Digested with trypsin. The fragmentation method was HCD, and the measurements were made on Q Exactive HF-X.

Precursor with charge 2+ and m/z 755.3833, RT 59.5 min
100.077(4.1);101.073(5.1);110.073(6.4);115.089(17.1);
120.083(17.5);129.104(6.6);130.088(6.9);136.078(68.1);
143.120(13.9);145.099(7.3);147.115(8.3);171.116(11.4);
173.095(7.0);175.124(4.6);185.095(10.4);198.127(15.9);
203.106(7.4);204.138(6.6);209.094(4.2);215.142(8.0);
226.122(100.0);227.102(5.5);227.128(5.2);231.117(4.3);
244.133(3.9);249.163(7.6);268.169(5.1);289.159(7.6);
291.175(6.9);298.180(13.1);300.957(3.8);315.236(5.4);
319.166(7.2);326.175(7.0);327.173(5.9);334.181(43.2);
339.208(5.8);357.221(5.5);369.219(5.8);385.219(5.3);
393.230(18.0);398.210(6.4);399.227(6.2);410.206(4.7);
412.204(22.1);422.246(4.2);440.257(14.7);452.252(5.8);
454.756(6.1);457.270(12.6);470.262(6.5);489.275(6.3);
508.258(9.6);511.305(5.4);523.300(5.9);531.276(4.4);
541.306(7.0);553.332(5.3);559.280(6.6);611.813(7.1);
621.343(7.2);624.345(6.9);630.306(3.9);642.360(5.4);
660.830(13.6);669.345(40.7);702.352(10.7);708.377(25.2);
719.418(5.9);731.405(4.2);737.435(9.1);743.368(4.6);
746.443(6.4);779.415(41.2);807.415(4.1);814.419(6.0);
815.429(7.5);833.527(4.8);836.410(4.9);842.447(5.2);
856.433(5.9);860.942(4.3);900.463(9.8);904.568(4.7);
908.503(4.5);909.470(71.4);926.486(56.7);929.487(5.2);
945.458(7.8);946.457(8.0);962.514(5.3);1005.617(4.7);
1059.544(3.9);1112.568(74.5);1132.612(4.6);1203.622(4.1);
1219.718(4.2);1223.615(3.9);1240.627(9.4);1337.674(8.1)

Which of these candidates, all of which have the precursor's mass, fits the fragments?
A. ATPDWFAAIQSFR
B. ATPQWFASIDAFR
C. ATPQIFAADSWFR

ATPQWFASIDAFR, listed as B. Matches among the b and y ions: 5 for A, 12 for B and 7 for C.

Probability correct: 90%
Labelled peaks: [(101.073, "imm Q"), (120.083, "imm F"), (145.099, "a2"), (173.095, "b2"), (175.124, "y1"), (327.173, "internal TPQ"), (393.230, "y3"), (398.210, "b4"), (412.204, "internal PQW"), (508.258, "y4"), (611.813, "y10-H2O++"), (621.343, "y5"), (660.830, "y11-NH3++"), (669.345, "y11++"), (708.377, "y6"), (779.415, "y7"), (926.486, "y8"), (1112.568, "y9"), (1240.627, "y10"), (1337.674, "y11")]